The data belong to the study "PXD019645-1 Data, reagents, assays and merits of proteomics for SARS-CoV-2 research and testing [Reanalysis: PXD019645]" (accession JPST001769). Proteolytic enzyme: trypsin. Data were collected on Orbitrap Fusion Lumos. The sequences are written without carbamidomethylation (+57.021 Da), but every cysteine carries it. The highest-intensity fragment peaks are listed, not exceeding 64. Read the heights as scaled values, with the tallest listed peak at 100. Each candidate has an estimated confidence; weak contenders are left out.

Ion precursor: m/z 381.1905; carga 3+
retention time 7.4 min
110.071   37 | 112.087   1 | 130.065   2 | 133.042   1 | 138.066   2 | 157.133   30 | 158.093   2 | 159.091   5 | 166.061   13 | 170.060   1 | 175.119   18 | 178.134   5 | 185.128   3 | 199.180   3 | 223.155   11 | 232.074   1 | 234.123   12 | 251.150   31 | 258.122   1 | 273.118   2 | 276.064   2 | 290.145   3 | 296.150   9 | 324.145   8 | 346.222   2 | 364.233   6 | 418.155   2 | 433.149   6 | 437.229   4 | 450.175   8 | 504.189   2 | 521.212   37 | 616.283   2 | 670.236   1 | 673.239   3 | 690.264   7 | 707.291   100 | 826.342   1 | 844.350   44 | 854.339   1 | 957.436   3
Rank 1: ALLHWACDR - 99%
Elemental formula: C50H76N16O13S
Precursor mass error: -0.2 ppm
Share of listed intensity explained: 89%
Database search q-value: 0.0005
Peak assignments:
  707.29 y5
  844.35 y6
  521.21 y4
  110.07 imm(H)
  251.15 int. LH
  157.13 a2
  175.12 y1
  223.16 int. LH-28
  296.15 int. HW-28
  450.18 y3
  324.15 int. HW
  690.26 y5-17
  364.23 int. LLH
  433.15 y3-17
  159.09 imm(W)
  437.23 int. LHW
  185.13 b2
  957.44 y7
  290.15 y2
  504.19 y4-17
  273.12 y2-17
  158.09 y1-17
  276.06 int. CD
  418.16 int. WAC
  133.04 imm(C(cam))
  826.34 y6-18
  258.12 int. WA
  112.09 imm(R-17)
  232.07 int. AC